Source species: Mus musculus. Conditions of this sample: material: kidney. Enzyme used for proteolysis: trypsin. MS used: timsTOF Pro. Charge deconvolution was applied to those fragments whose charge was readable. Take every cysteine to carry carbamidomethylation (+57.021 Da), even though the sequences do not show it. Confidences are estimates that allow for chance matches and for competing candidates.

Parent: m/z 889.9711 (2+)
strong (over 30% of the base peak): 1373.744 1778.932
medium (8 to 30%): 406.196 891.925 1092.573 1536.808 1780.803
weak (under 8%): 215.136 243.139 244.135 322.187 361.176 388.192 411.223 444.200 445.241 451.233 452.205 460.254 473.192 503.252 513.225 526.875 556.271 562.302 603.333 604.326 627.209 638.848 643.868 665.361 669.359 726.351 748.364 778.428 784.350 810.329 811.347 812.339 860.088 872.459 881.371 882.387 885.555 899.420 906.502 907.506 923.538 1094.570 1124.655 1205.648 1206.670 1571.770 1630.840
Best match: ELYPALEGQLK(+86.04)EFR - highly likely, 85%; something unlisted - less likely, 15%
Modified residues: hydroxyisobutyrylation on K11 | Calculated mass: 1777.9251 Da | From protein: UDP-glucose:glycoprotein glucosyltransferase 1 (Uggt1, Q6P5E4) | Position in protein: 292-305 | Stretches of unproven order: E1-L2, E7-G8, Q9-L10, F13-R14
Explained peaks:
m/z 322.187: y2
m/z 451.233: y3
m/z 665.361: y4
m/z 906.502: y6
m/z 1092.573: y8
m/z 1205.648: y9
m/z 603.333: y9^2
m/z 638.848: y10^2
m/z 1373.744: y11
m/z 1536.808: y12
m/z 243.139: b2
m/z 406.196: b3
m/z 503.252: b4
m/z 388.192: b3-H2O
m/z 556.271: b5-H2O
m/z 669.359: b6-H2O
m/z 215.136: a2
m/z 1778.932: prec
m/z 411.223: int(PALE)